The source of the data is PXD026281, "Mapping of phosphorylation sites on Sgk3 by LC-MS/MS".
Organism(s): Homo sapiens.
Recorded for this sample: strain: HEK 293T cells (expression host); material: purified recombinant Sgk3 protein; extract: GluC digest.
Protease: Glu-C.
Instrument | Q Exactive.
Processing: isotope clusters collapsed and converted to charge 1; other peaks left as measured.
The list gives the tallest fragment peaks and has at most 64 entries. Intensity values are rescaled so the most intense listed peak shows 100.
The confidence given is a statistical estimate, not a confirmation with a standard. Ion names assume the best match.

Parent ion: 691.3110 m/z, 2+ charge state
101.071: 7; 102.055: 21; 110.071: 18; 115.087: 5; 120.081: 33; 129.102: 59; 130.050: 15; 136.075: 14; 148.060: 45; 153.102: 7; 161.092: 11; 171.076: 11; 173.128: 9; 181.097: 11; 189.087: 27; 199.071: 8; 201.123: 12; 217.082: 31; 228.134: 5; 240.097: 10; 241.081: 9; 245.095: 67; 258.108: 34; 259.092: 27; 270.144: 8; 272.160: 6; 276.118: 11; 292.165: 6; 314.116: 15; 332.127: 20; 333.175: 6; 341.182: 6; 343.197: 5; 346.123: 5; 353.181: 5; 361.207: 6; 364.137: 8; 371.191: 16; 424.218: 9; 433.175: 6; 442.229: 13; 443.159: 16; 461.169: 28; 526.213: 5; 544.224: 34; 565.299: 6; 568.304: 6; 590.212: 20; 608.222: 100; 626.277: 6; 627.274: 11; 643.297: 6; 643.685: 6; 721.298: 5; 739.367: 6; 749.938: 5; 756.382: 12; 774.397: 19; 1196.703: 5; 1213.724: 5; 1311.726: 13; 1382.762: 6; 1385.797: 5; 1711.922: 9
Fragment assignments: 148.060 (y1) | 364.137 (y3) | 608.222 (y5) | 189.087 (b2) | 276.118 (b3) | 774.397 (b8) | 130.050 (y1-H2O) | 259.092 (y2-H2O) | 346.123 (y3-H2O) | 544.224 (y5-CH4SO) | 590.212 (y5-H2O) | 171.076 (b2-H2O) | 258.108 (b3-H2O) | 371.191 (b4-H2O) | 442.229 (b5-H2O) | 643.297 (b7-H2O) | 756.382 (b8-H2O) | 161.092 (a2) | 272.160 (SLA internal) | 314.116 (PM[+15.9949]S-H2O internal) | 332.127 (PM[+15.9949]S internal) | 461.169 (PM[+15.9949]SE internal) | 102.055 (imm(E))
Possible sequences:
  TSSLASNLPM[+15.9949]SEE, probability 99%
Modified residues: oxidation on M10
Formula: C55H92N14O25S
Calculated monoisotopic mass: 1380.6079 Da
Error: -0.3 ppm
Matched intensity: 51%
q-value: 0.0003
Organism: Homo sapiens
Residues whose order the peaks leave open: T1-S2, L4-L8, P9-M10, S11-E12